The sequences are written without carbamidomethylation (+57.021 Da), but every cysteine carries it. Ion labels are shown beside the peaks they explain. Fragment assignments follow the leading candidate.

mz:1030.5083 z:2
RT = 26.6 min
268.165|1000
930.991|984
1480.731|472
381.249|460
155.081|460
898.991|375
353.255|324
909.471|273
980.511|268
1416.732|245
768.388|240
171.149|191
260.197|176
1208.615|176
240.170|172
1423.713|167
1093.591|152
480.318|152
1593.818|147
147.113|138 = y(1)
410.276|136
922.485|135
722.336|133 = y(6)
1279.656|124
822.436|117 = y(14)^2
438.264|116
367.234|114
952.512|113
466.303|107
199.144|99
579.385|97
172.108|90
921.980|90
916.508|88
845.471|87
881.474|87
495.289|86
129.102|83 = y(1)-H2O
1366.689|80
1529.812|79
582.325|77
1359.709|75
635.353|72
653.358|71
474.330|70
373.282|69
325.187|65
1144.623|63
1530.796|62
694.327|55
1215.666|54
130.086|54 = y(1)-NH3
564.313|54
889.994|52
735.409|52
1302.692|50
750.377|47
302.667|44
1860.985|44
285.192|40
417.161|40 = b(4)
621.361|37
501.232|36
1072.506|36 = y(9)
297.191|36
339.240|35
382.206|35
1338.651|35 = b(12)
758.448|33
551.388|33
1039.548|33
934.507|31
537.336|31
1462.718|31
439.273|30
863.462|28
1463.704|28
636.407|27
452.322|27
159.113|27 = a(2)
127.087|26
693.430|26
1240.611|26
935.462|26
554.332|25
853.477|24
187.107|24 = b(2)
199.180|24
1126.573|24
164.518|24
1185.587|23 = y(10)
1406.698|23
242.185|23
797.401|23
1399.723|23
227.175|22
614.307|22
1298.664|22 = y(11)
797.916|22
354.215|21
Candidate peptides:
1. SVDDITMLLHNVPYGEEK, highly likely, 90%
PTMs: none
Elemental formula: C90H142N22O31S
Monoisotopic mass: 2058.9932 Da
Explained intensity: 7%
Backbone bonds with an ion: 7 of 17
Apparently also in the isolation window: VVPGLLGGSADLASSNM[Oxidation]TLLK (2+), giving b(2) (199.144), y(2) (260.197), y(3) (373.282), b(5) (466.303), y(4) (474.330), b(6) (579.385), y(5) (621.361), b(7) (636.407), b(8) (693.430), y(6) (735.409), y(8) (909.471), y(9) (980.511), y(10) (1093.591), y(11) (1208.615), y(12) (1279.656), y(13) (1366.689), y(14) (1423.713), y(15) (1480.731), y(16) (1593.818)

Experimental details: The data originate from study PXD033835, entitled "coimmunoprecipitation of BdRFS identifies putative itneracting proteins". The sample material stems from Brachypodium distachyon. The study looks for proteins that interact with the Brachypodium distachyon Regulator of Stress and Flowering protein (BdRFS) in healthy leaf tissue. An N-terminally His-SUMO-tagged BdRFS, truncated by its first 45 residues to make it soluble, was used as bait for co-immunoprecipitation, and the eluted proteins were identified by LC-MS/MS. Sample conditions: material: leaf; health: healthy; extract: co-immunoprecipitation eluate, in-gel trypsin digest. Digestion: trypsin. Note that the data were acquired on Q Exactive HF with HCD fragmentation.